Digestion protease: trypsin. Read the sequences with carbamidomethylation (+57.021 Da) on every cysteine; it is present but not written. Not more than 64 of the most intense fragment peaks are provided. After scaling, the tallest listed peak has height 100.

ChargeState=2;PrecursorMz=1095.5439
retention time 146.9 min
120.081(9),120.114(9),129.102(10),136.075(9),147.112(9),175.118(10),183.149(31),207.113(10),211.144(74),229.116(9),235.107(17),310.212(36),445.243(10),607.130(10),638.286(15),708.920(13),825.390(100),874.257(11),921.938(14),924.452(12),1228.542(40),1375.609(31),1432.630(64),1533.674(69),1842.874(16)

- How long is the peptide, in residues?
  The peptide has 20 residues.

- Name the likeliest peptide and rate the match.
  - SFIPLVTGFGCSVPAYMSTR | 99%

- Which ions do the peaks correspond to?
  [(120.081, "imm F"), (136.075, "imm Y"), (175.118, "y1"), (183.149, "internal-IP-CO"), (207.113, "a2"), (211.144, "internal-IP"), (235.107, "b2"), (310.212, "internal-PLV"), (445.243, "b4"), (825.390, "y7"), (921.938, "y17(2+)"), (924.452, "y8"), (1228.542, "y11"), (1375.609, "y12"), (1432.630, "y13"), (1533.674, "y14"), (1842.874, "y17")]